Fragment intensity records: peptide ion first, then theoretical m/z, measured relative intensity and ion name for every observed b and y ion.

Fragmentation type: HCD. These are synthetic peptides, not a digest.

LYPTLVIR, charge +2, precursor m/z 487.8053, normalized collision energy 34
175.119 7 y1
277.155 6 b2
288.203 3 y2
349.732 44 y6 2+
387.271 10 y3
500.355 29 y4
601.403 38 y5
698.456 100 y6
861.519 2 y7

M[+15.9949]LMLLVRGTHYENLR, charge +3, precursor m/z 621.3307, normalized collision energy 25
392.167 25 b3
622.828 38 y10 2+
679.370 50 y11 2+
694.352 25 y5
735.912 100 y12 2+
801.433 50 y13 2+

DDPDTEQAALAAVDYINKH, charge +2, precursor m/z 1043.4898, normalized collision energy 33
156.077 100 y1
231.061 9 b2
284.172 28 y2
328.114 19 b3
398.215 70 y3
511.299 30 y4
544.189 31 b5
673.231 35 b6
674.362 60 y5
789.389 47 y6
801.290 21 b7
822.423 5 y15 2+
872.327 45 b8
888.457 34 y7
928.463 22 y17 2+
943.364 36 b9
959.495 62 y8
1030.532 78 y9
1056.448 11 b10
1127.485 6 b11
1143.616 47 y10
1214.653 55 y11
1285.690 45 y12
1413.749 16 y13
1542.791 10 y14
1643.839 5 y15
1758.866 4 y16

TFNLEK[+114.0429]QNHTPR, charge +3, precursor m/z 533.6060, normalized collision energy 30
175.119 3 y1
249.123 20 b2
255.643 1 y4 2+
272.172 16 y2
363.166 6 b3
373.219 12 y3
476.250 1 b4
488.248 1 b7 2+
497.762 13 y7 2+
510.278 6 y4
545.270 2 b8 2+
562.284 24 y8 2+
605.293 2 b5
618.826 40 y9 2+
624.321 12 y5
675.847 100 y10 2+
749.381 9 y11 2+
752.380 8 y6
994.518 4 y7
1123.560 4 y8

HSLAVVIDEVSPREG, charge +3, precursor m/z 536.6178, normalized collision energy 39
225.098 26 b2
229.622 4 y4 2+
338.182 24 b3
361.183 7 y3
409.219 60 b4
458.236 47 y4
508.288 92 b5
545.268 100 y5
607.356 60 b6
644.336 55 y6
720.440 6 b7
773.379 36 y7
835.467 10 b8
888.406 49 y8
964.510 6 b9
1001.490 13 y9

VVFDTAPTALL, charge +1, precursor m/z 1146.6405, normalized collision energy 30
199.144 10 b2
245.186 5 y2
316.223 5 y3
346.213 3 b3
417.271 3 y4
461.239 7 b4
514.324 100 y5
562.287 8 b5
585.361 9 y6
633.324 20 b6
730.377 3 b7
831.425 2 b8
902.462 5 b9
1015.546 2 b10

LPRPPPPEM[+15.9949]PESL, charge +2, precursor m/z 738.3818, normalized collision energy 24
211.144 3 b2
219.134 8 y2
329.705 1 b6 2+
348.177 2 y3
367.245 35 b3
442.753 3 b8 2+
445.229 100 y4
464.298 2 b4
516.271 31 b9 2+
561.351 4 b5
564.797 5 b10 2+
592.265 11 y5
629.318 63 b11 2+
633.313 3 y11 2+
658.404 7 b6
672.834 52 b12 2+
681.840 27 y12 2+
755.456 1 b7
818.360 5 y7
884.499 20 b8
915.413 5 y8
1012.466 2 y9
1031.534 98 b9
1109.518 18 y10
1257.630 3 b11
1265.620 4 y11

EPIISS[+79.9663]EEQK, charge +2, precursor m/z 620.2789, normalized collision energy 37
147.113 100 y1
227.103 40 b2
275.171 67 y2
340.187 12 b3
404.214 34 y3
533.257 44 y4

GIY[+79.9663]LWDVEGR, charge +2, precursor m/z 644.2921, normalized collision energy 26
171.113 26 b2
175.119 19 y1
232.140 24 y2
361.183 26 y3
414.142 93 b3
460.251 25 y4
527.227 50 b4
575.278 81 y5
713.306 10 b5
761.358 100 y6
828.333 10 b6
874.442 56 y7
1117.471 85 y8

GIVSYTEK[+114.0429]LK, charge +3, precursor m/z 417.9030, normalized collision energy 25
147.113 12 y1
171.113 45 b2
260.197 12 y2
270.181 9 b3
357.213 3 b4
366.716 5 y5 2+
448.248 34 y6 2+
491.764 20 y7 2+
502.335 31 y3
541.298 26 y8 2+
553.298 2 b9 2+
631.377 46 y4
732.425 100 y5
895.488 60 y6
982.520 53 y7
992.505 3 b8